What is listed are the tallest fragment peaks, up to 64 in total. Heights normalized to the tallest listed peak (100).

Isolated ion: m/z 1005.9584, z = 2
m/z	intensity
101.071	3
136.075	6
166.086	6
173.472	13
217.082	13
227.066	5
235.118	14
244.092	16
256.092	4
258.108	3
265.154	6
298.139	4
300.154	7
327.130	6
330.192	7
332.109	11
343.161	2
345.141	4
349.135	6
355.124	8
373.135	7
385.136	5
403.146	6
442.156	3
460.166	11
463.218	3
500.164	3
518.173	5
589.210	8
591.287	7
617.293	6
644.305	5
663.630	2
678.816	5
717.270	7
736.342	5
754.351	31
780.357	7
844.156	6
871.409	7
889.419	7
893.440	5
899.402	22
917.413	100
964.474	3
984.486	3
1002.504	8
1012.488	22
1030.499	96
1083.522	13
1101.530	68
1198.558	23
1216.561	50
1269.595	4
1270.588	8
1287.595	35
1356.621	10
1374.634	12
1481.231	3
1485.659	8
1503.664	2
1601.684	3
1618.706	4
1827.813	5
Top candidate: HPINEYYIADASEDQVF (near certain)
Modified residues: none
Formula: C91H127N21O31
Calculated mass: 2009.9007 Da
Error: +0.8 ppm
Share of listed intensity explained: 88%
Backbone bonds with an ion: 13 of 16
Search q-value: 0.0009
Protein: Sortilin-related receptor (SORL1, Q92673)
Species: Homo sapiens
Observed mass: 2009.902 Da
Order taken from the database: H1-P2, I3-E5
Assignments:
166.086,y1
265.154,y2
235.118,b2
591.287,b5
754.351,b6
917.413,b7
1030.499,b8
1101.530,b9
1216.561,b10
1287.595,b11
644.305,b11(2+)
1374.634,b12
1503.664,b13
1618.706,b14
330.192,b3-H2O
736.342,b6-H2O
899.402,b7-H2O
1012.488,b8-H2O
1083.522,b9-H2O
1198.558,b10-H2O
1269.595,b11-H2O
1356.621,b12-H2O
678.816,b12-H2O(2+)
1485.659,b13-H2O
1601.684,b14-NH3
1827.813,b16-H2O
889.419,a7
1002.504,a8
217.082,internal SE
244.092,internal NE
258.108,internal ADA
300.154,internal IAD
327.130,internal YY
332.109,internal SED
343.161,internal DQV
345.141,internal ADAS
355.124,internal EDQ-H2O
373.135,internal EDQ
403.146,internal DASE
460.166,internal SEDQ
463.218,internal YIAD
617.293,internal PINEY
780.357,internal PINEYY
101.071,Q immonium
136.075,Y immonium

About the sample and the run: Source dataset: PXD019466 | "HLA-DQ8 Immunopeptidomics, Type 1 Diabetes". Origin (species): Homo sapiens. The peptides went into the measurement without being digested by a protease. The spectra were recorded on Orbitrap Fusion.